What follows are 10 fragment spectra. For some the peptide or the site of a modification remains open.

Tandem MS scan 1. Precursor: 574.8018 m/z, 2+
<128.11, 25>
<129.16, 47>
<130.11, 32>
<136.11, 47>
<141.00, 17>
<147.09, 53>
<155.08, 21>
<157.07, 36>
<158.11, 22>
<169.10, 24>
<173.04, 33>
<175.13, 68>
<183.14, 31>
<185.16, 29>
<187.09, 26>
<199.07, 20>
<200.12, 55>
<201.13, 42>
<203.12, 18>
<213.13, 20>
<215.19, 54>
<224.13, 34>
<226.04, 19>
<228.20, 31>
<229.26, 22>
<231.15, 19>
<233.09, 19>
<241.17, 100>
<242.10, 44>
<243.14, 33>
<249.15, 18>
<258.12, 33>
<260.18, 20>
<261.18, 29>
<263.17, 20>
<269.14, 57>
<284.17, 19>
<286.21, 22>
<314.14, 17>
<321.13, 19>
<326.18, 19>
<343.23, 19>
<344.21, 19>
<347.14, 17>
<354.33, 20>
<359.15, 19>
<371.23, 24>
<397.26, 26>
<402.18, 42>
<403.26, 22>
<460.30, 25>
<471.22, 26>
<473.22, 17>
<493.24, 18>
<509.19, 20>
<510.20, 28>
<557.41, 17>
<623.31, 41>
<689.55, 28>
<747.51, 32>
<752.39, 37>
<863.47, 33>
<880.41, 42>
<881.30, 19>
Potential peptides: not identified

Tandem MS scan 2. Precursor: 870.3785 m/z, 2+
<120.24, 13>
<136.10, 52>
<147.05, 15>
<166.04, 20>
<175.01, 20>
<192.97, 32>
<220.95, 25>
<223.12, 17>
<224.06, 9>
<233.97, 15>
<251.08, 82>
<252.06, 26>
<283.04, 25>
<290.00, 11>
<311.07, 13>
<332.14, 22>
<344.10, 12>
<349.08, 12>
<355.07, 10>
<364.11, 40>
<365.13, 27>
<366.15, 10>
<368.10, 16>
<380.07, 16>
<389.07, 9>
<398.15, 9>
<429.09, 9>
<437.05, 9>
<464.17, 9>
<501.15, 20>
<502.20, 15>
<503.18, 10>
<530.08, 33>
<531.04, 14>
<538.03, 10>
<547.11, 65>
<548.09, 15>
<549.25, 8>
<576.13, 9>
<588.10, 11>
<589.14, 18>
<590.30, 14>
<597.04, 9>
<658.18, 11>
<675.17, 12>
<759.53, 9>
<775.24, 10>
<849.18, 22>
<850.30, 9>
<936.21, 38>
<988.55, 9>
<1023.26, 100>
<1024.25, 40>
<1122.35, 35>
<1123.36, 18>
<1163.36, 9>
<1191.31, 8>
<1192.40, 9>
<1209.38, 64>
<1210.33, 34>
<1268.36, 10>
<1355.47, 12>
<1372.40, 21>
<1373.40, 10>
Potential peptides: unidentified

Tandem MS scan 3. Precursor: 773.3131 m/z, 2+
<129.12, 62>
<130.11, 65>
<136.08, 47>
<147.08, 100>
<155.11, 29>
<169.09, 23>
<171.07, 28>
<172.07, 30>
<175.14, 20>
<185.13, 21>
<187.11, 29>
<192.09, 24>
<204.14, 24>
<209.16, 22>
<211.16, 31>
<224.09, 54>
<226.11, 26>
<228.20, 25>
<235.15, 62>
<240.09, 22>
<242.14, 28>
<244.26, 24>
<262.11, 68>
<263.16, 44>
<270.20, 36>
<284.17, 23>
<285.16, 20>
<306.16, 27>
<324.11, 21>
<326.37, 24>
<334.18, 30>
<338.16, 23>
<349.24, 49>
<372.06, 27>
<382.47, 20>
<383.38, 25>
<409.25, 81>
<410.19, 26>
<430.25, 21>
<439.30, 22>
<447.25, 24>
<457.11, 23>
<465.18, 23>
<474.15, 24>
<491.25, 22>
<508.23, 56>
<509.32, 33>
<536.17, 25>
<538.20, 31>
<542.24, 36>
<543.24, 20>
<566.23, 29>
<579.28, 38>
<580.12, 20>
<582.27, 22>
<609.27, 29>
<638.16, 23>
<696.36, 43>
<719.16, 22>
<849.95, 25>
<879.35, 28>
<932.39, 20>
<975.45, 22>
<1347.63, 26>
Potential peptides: unassigned

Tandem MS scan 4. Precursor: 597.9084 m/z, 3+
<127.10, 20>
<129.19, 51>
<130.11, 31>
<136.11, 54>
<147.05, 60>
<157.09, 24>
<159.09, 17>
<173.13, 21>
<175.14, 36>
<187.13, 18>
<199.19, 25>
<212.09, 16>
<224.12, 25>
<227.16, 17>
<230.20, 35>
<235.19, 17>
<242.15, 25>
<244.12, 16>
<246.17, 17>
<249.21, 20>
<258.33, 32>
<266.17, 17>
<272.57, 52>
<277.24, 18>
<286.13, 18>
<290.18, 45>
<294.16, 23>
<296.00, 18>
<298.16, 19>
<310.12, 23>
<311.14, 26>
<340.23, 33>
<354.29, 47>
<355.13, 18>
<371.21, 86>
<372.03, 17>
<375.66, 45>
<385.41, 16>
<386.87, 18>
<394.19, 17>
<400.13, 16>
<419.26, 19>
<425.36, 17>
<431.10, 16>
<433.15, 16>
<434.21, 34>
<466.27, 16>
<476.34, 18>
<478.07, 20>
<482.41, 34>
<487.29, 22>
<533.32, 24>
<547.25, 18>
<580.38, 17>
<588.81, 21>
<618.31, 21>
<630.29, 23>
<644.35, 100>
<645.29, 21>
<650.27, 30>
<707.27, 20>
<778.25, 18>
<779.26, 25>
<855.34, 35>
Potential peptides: no reliable match

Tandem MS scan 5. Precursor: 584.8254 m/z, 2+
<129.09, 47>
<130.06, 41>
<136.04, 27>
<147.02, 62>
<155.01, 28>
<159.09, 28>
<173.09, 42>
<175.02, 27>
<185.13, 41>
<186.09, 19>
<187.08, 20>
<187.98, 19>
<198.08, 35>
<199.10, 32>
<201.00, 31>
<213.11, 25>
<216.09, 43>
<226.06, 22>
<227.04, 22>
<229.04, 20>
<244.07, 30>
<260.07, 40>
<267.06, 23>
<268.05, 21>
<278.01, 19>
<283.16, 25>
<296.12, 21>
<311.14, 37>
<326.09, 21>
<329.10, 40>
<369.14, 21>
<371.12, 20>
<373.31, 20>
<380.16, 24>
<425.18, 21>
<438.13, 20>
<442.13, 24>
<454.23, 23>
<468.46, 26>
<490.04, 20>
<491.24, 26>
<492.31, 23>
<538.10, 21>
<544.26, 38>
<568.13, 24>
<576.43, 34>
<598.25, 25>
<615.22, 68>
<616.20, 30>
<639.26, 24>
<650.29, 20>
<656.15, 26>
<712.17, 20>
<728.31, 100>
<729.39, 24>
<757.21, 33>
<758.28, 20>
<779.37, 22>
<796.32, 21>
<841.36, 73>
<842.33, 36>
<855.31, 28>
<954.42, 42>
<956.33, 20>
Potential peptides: no reliable match

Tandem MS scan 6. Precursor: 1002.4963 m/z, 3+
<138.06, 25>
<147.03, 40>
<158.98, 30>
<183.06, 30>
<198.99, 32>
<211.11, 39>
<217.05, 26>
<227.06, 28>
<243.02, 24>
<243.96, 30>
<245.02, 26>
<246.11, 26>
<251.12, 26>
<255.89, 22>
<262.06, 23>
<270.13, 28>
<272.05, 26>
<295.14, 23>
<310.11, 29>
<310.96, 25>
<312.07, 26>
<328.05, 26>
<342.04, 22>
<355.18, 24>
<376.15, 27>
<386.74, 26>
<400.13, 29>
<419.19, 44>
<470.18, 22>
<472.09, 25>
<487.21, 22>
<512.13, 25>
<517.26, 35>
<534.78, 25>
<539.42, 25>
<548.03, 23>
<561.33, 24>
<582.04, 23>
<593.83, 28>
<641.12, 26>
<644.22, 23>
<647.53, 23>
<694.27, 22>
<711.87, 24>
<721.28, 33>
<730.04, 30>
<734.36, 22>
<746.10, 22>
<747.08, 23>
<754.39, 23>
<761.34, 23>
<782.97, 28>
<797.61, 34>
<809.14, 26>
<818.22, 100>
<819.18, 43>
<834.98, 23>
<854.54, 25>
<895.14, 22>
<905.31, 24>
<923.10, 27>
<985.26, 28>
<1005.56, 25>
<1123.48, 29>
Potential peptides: no confident match

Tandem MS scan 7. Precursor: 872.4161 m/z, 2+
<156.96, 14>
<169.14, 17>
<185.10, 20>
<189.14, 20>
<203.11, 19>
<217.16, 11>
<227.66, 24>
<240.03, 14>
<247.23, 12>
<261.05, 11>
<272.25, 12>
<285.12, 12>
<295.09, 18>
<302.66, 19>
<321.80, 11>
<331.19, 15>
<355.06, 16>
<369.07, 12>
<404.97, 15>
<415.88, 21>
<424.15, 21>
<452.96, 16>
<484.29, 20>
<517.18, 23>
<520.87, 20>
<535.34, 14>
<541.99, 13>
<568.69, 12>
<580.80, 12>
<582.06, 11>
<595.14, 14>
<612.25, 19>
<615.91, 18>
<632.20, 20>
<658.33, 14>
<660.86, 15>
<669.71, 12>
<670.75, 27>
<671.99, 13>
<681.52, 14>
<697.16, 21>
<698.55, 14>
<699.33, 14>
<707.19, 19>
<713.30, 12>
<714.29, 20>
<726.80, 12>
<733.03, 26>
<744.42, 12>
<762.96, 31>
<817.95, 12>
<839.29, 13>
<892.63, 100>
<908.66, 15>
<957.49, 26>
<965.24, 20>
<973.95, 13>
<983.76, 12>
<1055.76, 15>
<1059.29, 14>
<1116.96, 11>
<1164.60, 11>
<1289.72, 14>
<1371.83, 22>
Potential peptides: unidentified

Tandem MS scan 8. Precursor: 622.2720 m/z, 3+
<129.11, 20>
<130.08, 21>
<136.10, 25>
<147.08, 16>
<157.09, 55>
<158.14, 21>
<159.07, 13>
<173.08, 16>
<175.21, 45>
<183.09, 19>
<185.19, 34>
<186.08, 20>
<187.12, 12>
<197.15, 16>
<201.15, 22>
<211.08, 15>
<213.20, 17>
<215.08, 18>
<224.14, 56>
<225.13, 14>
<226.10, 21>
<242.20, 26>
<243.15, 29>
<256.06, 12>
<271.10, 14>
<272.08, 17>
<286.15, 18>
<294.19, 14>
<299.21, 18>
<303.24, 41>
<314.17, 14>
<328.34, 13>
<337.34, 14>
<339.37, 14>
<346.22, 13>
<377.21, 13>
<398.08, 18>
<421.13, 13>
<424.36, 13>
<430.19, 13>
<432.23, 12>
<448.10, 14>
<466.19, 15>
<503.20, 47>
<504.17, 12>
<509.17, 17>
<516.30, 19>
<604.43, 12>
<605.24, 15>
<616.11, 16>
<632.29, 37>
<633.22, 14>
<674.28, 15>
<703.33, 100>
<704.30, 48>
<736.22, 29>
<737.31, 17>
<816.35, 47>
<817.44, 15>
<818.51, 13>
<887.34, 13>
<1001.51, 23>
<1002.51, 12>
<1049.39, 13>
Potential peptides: not identified

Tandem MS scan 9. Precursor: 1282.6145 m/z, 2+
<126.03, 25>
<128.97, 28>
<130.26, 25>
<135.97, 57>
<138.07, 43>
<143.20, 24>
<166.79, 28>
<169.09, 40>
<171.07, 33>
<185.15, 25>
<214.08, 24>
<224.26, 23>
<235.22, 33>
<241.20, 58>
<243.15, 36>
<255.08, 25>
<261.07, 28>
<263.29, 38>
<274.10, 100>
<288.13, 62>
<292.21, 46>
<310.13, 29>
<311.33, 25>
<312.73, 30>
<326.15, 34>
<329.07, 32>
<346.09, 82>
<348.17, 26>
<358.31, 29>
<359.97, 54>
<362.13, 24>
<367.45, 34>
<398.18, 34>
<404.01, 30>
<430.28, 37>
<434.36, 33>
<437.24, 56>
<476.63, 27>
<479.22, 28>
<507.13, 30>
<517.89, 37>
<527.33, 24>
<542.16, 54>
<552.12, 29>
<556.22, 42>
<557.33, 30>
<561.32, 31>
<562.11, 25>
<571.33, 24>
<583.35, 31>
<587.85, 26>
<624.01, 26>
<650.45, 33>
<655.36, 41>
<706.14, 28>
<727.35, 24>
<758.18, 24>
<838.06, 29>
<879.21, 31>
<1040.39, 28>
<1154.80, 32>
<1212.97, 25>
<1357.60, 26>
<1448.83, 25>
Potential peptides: no reliable match

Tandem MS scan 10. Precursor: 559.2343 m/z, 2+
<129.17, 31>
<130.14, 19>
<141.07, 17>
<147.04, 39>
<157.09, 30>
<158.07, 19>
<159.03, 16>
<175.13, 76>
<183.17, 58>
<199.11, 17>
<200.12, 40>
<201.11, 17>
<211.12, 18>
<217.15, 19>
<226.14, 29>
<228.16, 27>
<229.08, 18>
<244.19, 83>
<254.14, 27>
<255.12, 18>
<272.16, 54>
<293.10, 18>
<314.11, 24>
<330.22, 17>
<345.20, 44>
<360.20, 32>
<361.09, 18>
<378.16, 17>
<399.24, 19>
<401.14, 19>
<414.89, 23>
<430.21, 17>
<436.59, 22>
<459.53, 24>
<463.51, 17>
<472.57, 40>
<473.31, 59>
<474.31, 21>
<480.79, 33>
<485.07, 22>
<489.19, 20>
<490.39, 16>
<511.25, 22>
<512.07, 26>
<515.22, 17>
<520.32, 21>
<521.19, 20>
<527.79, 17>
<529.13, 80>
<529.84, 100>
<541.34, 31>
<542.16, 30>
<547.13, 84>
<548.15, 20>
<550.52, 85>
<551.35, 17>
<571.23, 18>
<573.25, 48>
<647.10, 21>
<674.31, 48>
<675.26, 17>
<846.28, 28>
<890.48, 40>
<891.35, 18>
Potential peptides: none found

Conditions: The sample comes from Mus musculus. Analysis was carried out on Orbitrap Fusion Lumos. Fragment masses are of low resolution, good to about 0.5 m/z.